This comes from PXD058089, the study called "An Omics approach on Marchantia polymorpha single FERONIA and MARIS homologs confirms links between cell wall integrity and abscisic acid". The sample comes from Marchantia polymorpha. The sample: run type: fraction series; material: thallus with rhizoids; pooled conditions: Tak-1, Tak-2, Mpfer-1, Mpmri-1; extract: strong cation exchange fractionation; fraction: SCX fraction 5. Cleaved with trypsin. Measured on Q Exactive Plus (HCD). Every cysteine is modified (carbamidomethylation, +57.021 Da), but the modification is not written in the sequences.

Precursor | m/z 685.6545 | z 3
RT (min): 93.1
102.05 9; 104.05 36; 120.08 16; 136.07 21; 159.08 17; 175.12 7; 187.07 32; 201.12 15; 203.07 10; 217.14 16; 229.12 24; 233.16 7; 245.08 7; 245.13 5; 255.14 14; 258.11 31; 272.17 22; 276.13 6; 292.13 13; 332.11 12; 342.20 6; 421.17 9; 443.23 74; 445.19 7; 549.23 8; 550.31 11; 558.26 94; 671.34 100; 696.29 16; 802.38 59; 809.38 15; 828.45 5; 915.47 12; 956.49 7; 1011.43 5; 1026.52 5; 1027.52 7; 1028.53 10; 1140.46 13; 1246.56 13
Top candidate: DAAYQFISDELMLDGNPR [high, 99%]
Calculated monoisotopic mass: 2053.9415 Da
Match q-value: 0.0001
Neutral mass: 2053.942 Da
Fragment assignments:
imm E: 102.05
imm M: 104.05
imm F: 120.08
imm Y: 136.07
a2: 159.08
y1: 175.12
b2: 187.07
int. IS: 201.12
int. SD: 203.07
int. LM-CO: 217.14
int. LD: 229.12
int. DE: 245.08
int. LM: 245.13
y2-NH3: 255.14
b3: 258.11
y2: 272.17
int. QF: 276.13
int. YQ: 292.13
int. SDE: 332.11
b4: 421.17
y4: 443.23
int. ISDE: 445.19
b5: 549.23
y5: 558.26
y6: 671.34
b6: 696.29
y7: 802.38
b7: 809.38
y8: 915.47
b9: 1011.43
y11: 1246.56